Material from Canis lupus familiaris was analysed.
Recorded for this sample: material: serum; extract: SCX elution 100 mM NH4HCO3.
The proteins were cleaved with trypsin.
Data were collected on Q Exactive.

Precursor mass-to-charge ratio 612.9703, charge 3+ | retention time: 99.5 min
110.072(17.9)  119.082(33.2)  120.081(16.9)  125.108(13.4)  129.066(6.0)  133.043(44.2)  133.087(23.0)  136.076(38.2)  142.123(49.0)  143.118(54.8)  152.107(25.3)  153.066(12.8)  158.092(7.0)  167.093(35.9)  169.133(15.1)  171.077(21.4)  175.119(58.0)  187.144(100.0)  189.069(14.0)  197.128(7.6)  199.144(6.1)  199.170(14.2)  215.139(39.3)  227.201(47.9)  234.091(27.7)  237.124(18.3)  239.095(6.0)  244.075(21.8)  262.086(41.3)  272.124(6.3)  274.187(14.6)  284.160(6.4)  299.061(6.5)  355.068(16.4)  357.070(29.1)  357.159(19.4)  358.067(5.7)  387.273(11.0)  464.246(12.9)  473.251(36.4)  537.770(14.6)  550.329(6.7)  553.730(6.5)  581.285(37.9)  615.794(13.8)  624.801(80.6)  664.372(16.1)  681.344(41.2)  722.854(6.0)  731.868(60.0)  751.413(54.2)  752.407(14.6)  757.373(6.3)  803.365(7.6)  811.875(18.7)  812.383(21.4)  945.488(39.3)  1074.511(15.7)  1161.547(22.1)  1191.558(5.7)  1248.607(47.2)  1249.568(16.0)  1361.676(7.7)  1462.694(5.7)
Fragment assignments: {"a2": 187.144, "y10(2+)": 624.801, "y12(2+)": 731.868, "y1": 175.119, "y6": 751.413, "y10": 1248.607, "immonium C(cam)": 133.043, "int TC(+57.02)": 262.086, "y11(2+)": 681.344, "y7": 945.488, "b2": 215.139, "immonium Y": 136.076, "y9(2+)": 581.285, "y7(2+)": 473.251, "int TC(+57.02)-CO": 234.091, "y9": 1161.547, "int TC(+57.02)-H2O": 244.075, "y13(2+)+i": 812.383, "b3-H2O": 357.159, "y13(2+)": 811.875, "immonium H": 110.072, "y5": 664.372, "y2": 274.187, "y8(2+)": 537.770, "y10-H2O(2+)": 615.794, "y7-H2O(2+)": 464.246, "y3": 387.273, "y11": 1361.676, "b2-H2O": 197.128, "y13-NH3(2+)": 803.365, "y1-NH3": 158.092, "y4": 550.329, "y12-H2O(2+)": 722.854}
Best candidate: LTC(+57.02)TLSSEH(+57.02)SNYIVR, 0.90
Modified residues: carbamidomethylation on C3 and carbamidomethylation on H9 | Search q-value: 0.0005 | Observed mass: 1835.889 Da